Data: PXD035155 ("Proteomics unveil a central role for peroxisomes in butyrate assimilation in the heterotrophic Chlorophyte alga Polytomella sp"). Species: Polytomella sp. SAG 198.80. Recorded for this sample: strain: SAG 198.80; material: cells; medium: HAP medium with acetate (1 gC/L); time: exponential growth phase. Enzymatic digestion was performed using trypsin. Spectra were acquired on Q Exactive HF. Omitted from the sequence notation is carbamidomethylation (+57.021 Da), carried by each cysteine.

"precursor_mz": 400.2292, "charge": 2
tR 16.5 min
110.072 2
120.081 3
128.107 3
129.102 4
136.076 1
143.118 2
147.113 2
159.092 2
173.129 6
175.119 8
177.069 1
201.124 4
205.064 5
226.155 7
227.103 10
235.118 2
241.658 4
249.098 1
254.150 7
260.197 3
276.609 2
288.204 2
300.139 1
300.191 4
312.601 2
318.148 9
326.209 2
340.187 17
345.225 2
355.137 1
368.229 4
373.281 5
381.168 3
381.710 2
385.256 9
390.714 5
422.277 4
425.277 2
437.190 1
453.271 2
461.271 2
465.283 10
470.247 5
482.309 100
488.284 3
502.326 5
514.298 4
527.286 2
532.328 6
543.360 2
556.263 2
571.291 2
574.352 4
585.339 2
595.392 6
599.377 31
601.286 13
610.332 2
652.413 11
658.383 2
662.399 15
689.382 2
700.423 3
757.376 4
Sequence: M(ox)GLPPLR
Reliability: high, 99%
Elemental formula: C35H62N10O9S
Bonds covered: 6 of 6
Source protein: PB1 domain-containing protein (PPAR00522_LOCUS13407, A0A7S0V5M7)
Location: 273-279
Measured neutral mass: 798.444 Da
Order taken from the database: none
What each peak is: 482.309 [y4] | 652.413 [y6] | 465.283 [y4-NH3] | 385.256 [y3] | 318.148 [b3] | 175.119 [y1] | 254.150 [b3-CH4SO] | 595.392 [y5] | 205.064 [b2] | 368.229 [y3-NH3] | 241.658 [y4(2+)] | 288.204 [y2] | 300.139 [b3-H2O] | 177.069 [a2]